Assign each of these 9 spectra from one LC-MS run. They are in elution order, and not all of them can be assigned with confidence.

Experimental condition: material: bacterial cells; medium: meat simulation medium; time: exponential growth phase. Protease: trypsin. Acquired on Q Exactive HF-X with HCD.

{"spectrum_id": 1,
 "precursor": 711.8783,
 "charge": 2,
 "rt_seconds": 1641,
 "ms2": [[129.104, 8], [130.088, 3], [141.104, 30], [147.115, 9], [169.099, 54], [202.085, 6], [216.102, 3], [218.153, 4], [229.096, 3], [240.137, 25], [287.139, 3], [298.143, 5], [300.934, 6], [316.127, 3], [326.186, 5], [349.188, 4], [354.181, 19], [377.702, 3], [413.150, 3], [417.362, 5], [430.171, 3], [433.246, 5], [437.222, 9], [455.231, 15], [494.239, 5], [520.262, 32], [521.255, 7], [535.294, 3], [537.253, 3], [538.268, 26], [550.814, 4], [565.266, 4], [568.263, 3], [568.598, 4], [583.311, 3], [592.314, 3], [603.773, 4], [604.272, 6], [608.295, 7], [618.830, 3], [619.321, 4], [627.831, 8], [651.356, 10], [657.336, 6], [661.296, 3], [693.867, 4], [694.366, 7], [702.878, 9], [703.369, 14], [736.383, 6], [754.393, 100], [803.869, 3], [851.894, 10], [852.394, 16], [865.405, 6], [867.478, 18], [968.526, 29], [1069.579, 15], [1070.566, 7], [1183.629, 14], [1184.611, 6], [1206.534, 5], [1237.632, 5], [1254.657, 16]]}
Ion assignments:
147.12 → y1 +K
218.15 → y2 +A
433.25 → y5 +SGA
657.34 → y7 +HS
754.39 → y8 +P
377.70 → y8^2
867.48 → y9 +L
968.53 → y10 +T
1069.58 → y11 +T
535.29 → y11^2
1183.63 → y12 +N
592.31 → y12^2
1254.66 → y13 +A
627.83 → y13^2
169.10 → b2 +[Delta:H(2)C(2)]-AA
240.14 → b3 +A
354.18 → b4 +N
455.23 → b5 +T
129.10 → y1-H2O
130.09 → y1-NH3
736.38 → y8-H2O
583.31 → y12-H2O^2
1237.63 → y13-NH3
618.83 → y13-H2O^2
619.32 → y13-NH3^2
437.22 → b5-H2O
538.27 → b6-H2O
651.36 → b7-H2O
141.10 → a2
326.19 → a4
702.88 → precursor-H2O^2
703.37 → precursor-NH3^2
216.10 → internal NT
287.14 → internal ANT
Interpretation: [Delta:H(2)C(2)]-AAANTTLPHSSGAAK (high)

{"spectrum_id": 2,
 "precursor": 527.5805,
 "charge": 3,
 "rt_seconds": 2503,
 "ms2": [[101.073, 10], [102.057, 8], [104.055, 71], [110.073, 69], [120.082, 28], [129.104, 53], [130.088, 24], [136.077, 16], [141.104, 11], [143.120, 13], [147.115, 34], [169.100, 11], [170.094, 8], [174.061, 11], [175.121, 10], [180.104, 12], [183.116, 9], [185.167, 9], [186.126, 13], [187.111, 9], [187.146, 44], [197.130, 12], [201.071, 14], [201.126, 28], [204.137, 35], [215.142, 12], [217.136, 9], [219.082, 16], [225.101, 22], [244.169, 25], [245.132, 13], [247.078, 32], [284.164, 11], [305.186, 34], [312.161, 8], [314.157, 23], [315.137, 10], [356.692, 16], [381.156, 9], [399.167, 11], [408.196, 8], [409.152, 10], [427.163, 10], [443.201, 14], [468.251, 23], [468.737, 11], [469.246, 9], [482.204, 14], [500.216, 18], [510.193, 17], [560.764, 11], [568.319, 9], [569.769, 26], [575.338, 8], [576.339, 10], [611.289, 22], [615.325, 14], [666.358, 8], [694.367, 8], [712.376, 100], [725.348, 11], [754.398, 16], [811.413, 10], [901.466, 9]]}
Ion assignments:
147.12 → y1 +K
204.14 → y2 +G
305.19 → y3 +T
468.25 → y4 +Y
615.33 → y5 +F
712.38 → y6 +P
356.69 → y6^2
468.74 → y8^2 +SH
569.77 → y10^2 +SD
611.29 → y11^2 +T[Dehydrated]
725.35 → y13^2 +DI
247.08 → b2 +MD
443.20 → b4 +IT[Dehydrated]
129.10 → y1-H2O
130.09 → y1-NH3
186.13 → y2-H2O
187.11 → y2-NH3
694.37 → y6-H2O
560.76 → y10-H2O^2
219.08 → a2
197.13 → internal IT[Dehydrated]
217.14 → internal PF-CO
225.10 → internal SH
245.13 → internal PF
284.16 → internal IT[Dehydrated]S
312.16 → internal DIT[Dehydrated]
408.20 → internal PFY
427.16 → internal SDSH
104.06 → M immonium
110.07 → H immonium
120.08 → F immonium
136.08 → Y immonium
Interpretation: MDIT[Dehydrated]SDSHPFYTGK (very low); else MDITS[Dehydrated]DSHPFYTGK (very low); else MDITSD[Dehydrated]SHPFYTGK (very low)

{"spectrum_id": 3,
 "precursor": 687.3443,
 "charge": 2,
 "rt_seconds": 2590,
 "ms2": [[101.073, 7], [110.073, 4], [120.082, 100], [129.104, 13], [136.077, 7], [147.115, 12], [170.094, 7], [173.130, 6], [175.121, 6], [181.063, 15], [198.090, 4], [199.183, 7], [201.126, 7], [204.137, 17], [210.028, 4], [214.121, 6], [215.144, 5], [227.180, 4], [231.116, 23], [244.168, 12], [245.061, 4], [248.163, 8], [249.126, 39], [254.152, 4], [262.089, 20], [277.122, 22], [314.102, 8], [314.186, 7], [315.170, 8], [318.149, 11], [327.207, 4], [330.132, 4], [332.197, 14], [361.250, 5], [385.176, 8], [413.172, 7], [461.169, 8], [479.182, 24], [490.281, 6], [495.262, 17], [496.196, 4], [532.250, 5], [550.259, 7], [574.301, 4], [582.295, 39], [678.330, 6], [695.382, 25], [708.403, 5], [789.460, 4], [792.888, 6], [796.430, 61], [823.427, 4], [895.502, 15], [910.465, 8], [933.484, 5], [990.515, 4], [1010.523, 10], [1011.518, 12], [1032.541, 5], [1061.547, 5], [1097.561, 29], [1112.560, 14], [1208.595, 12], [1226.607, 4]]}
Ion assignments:
147.12 → y1 +K
204.14 → y2 +G
332.20 → y3 +Q
495.26 → y4 +Y
582.30 → y5 +S
695.38 → y6 +L
796.43 → y7 +T
895.50 → y8 +V
1010.52 → y9 +D
1097.56 → y10 +S
1226.61 → y11 +T[Formyl]
277.12 → b2 +FT[Formyl]
479.18 → b4 +SD
129.10 → y1-H2O
314.19 → y3-H2O
315.17 → y3-NH3
1208.60 → y11-H2O
461.17 → b4-H2O
249.13 → a2
678.33 → precursor-H2O^2
173.13 → internal VT-CO
201.13 → internal VT
215.14 → internal TL
101.07 → Q immonium
120.08 → F immonium
136.08 → Y immonium
1011.52 → y9 13C
Interpretation: FT[Formyl]SDVTLSYQGK (low); else FTS[Formyl]DVTLSYQGK (very low); else [Formyl]-FTSDVTLSYQGK (very low)

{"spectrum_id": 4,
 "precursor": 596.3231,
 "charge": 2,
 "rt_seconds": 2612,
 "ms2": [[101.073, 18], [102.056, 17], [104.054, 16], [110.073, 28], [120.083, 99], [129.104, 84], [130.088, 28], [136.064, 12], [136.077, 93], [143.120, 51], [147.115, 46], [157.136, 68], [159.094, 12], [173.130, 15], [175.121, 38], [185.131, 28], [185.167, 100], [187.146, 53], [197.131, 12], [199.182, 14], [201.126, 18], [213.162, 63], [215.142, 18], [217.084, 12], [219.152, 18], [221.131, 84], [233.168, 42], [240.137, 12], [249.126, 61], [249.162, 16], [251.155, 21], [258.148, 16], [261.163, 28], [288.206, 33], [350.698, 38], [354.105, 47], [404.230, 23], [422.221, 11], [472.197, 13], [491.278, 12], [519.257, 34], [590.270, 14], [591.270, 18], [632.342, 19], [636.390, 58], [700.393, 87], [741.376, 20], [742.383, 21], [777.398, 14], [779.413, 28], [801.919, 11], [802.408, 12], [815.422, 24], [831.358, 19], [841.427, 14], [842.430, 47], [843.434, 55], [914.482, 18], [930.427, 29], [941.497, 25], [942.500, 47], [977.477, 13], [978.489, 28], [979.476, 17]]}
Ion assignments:
175.12 → y1 +R
700.39 → y6
350.70 → y6^2
815.42 → y7 +D
978.49 → y8 +Y
213.16 → b2 +VL
636.39 → y6-CH4SO
914.48 → y8-CH4SO
185.17 → a2
104.05 → M immonium
136.08 → Y immonium
Interpretation: VLYDPAIM[Oxidation]PR as its M+1 isotope (low)

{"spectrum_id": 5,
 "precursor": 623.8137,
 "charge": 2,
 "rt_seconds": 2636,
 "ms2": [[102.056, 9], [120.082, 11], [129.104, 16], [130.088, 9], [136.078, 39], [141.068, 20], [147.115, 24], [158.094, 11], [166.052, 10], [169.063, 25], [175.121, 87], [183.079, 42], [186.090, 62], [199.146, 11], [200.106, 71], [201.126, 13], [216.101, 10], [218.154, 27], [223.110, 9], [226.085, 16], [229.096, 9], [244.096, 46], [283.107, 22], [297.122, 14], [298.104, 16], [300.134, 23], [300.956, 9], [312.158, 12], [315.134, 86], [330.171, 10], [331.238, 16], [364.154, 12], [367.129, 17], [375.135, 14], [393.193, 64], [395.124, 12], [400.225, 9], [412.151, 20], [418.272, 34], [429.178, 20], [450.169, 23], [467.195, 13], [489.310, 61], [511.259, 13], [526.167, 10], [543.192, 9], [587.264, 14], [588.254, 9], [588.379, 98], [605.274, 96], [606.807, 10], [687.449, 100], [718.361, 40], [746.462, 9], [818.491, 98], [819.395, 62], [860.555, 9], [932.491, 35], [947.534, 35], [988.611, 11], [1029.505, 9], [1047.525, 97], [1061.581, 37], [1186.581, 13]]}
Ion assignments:
175.12 → y1 +R
393.19 → y2 +W[Dioxidation]
605.27 → y4 +PD
718.36 → y5 +L
932.49 → y7 +LT
1047.53 → y8 +D
200.11 → b2 +AQ
315.13 → b3 +D
158.09 → y1-NH3
587.26 → y4-H2O
588.25 → y4-NH3
1029.51 → y8-H2O
183.08 → b2-NH3
297.12 → b3-H2O
298.10 → b3-NH3
511.26 → b5-H2O
312.16 → internal DLT-H2O
330.17 → internal DLT
Interpretation: AQDLTLPDW[Dioxidation]R (high)

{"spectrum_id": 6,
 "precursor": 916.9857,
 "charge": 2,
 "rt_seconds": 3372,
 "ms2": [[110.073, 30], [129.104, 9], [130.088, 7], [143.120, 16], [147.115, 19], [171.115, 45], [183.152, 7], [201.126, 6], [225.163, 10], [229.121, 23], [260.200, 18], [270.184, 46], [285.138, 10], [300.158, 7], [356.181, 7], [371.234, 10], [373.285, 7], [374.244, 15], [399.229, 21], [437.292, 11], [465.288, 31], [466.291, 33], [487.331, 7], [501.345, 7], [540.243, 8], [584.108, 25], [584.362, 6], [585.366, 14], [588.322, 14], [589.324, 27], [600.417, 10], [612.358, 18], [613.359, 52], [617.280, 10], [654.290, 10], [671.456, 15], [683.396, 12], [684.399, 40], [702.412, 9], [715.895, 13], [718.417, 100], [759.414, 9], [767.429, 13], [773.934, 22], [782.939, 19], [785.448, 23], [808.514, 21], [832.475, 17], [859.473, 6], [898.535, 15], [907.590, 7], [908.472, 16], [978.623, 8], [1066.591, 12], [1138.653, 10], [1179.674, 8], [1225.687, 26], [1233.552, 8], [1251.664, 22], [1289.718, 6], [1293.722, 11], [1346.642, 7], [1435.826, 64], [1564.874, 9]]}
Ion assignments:
147.12 → y1 +K
260.20 → y2 +I
374.24 → y3 +N
487.33 → y4 +L
600.42 → y5 +L
1066.59 → y9
1179.67 → y10 +L
1293.72 → y11 +N
715.90 → y12^2 +H
759.41 → y13^2 +S
859.47 → y15^2 +SL
540.24 → b5
654.29 → b6 +N
1233.55 → b11
617.28 → b11^2
1346.64 → b12 +L
129.10 → y1-H2O
130.09 → y1-NH3
908.47 → precursor-NH3^2
110.07 → H immonium
Interpretation: N[Deamidated]SLSHNLSTYDLLNIK (very high)

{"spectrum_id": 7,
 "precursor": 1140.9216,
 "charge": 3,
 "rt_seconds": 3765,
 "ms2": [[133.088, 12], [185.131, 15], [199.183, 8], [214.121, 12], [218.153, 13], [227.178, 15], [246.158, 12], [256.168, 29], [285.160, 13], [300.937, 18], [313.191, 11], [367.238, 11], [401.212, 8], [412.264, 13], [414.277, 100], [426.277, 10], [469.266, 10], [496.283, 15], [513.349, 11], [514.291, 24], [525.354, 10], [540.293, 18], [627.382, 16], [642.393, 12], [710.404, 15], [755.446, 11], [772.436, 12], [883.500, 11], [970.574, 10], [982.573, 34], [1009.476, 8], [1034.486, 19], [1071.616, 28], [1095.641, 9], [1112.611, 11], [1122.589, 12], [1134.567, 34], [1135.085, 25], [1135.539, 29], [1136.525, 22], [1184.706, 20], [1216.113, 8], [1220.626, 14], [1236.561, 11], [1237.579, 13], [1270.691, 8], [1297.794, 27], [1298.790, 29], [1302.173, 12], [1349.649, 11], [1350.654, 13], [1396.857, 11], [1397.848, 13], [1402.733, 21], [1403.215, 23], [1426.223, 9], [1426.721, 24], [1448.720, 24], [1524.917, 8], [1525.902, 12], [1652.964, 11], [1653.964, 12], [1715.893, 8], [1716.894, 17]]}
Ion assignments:
469.27 → y5
540.29 → y6 +A
710.40 → y8 +AV
1112.61 → y12
1134.57 → y22^2
1216.11 → y23^2 +Y
185.13 → b2 +AL
256.17 → b3 +A
426.28 → b5 +LG
525.35 → b6 +V
Interpretation: ALALGVTMMTYPDAVQEQIM[Oxidation]QTTSIAVAGAHGK as its M+1 isotope (high)

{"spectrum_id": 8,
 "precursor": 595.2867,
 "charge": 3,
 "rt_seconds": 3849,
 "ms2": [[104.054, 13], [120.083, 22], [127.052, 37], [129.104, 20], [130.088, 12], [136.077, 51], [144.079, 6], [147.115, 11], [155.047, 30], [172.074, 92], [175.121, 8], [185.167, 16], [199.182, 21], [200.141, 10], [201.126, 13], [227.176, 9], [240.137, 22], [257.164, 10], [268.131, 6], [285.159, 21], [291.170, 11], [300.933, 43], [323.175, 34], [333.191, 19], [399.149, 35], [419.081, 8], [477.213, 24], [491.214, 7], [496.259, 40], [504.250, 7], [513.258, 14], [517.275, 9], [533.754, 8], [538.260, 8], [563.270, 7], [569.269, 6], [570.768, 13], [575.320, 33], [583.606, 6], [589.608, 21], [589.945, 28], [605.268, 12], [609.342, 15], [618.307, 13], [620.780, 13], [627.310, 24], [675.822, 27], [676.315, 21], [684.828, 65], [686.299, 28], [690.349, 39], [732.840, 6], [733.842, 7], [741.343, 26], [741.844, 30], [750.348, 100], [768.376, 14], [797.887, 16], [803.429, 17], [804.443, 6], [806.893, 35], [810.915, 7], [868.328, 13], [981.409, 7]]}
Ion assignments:
147.12 → y1 +K
291.17 → y3 +SG
575.32 → y6 +GLN
690.35 → y7 +D
803.43 → y8 +I
570.77 → y11^2 +D[Cation:Ca]AI
627.31 → y12^2 +I
684.83 → y13^2 +D
750.35 → y14^2 +M
806.89 → y15^2 +L
538.26 → y15^3
172.07 → b2 +GN
285.16 → b3 +L
868.33 → b8
981.41 → b9 +I
129.10 → y1-H2O
130.09 → y1-NH3
618.31 → y12-H2O^2
675.82 → y13-H2O^2
676.32 → y13-NH3^2
741.34 → y14-H2O^2
797.89 → y15-H2O^2
155.05 → b2-NH3
268.13 → b3-NH3
144.08 → a2
257.16 → a3
589.61 → precursor-NH3^3
199.18 → internal II-CO
227.18 → internal II
104.05 → M immonium
589.95 → precursor-NH3^3 13C
741.84 → y14-H2O^2 13C
Interpretation: GNLMDIDAIIDGLNSGK, carrying a calcium ion in place of two protons (+37.947 Da) at an undetermined site (high)

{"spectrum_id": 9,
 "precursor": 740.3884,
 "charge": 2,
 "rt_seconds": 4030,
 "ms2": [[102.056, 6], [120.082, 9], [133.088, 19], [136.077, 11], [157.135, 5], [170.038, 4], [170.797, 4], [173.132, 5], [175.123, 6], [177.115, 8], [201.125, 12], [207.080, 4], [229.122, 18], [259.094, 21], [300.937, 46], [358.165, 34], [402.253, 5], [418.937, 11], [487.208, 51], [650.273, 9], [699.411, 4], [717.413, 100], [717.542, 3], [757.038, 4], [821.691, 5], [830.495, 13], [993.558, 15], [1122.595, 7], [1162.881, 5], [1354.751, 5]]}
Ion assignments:
175.12 → y1 +R
402.25 → y3 +NL
717.41 → y6 +PFA
830.50 → y7 +I
993.56 → y8 +Y
1122.60 → y9 +E
229.12 → b2 +[Formyl]-SI
358.17 → b3 +E
487.21 → b4 +E
650.27 → b5 +Y
201.13 → a2
259.09 → internal EE
102.06 → E immonium
120.08 → F immonium
136.08 → Y immonium
Interpretation: [Formyl]-SIEEYIPFANLR (moderate); else S[Formyl]IEEYIPFANLR (very low)